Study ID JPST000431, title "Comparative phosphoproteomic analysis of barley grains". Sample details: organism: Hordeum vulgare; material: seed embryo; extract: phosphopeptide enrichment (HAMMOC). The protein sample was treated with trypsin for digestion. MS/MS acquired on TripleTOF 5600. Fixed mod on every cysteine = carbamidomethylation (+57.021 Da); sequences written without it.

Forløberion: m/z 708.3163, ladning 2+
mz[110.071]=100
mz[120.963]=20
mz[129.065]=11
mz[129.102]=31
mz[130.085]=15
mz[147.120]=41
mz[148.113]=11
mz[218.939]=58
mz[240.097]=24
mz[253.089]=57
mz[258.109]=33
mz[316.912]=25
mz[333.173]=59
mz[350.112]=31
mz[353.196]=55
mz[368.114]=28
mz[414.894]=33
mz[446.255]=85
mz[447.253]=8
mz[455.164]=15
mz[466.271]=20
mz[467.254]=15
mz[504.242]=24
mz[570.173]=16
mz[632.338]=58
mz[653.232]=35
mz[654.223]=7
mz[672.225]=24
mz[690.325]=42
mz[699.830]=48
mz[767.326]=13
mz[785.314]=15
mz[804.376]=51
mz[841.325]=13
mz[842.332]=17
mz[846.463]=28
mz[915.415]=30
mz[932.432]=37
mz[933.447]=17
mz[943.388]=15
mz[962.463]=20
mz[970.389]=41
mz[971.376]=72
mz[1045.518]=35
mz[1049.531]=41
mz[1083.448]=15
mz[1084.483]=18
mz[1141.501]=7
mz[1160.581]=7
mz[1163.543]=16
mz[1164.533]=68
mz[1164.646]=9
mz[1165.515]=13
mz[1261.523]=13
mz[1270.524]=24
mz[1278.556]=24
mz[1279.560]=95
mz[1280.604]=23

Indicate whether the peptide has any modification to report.
No, there is none to report.

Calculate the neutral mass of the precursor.
Neutral mass = 2 × (m/z − 1.00728) = 1414.618 Da.

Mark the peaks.
110.071,imm H
129.102,y1-18
130.085,y1-17
253.089,b2
333.173,y3
350.112,b3-18
368.114,b3
446.255,y4
570.173,b5
841.325,b8
846.463,y8
970.389,b9
1083.448,b10
1163.543,y11
1261.523,y12-17
1278.556,y12

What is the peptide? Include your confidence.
{"HDDSDTLGEIGEK": 0.99}

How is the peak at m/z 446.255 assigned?
Identity of m/z 446.255: y4 - the last 4 residues (IGEK), charge 1+.

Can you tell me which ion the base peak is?
The ion imm H gives the peak at m/z 110.071; it corresponds to the immonium ion of histidine.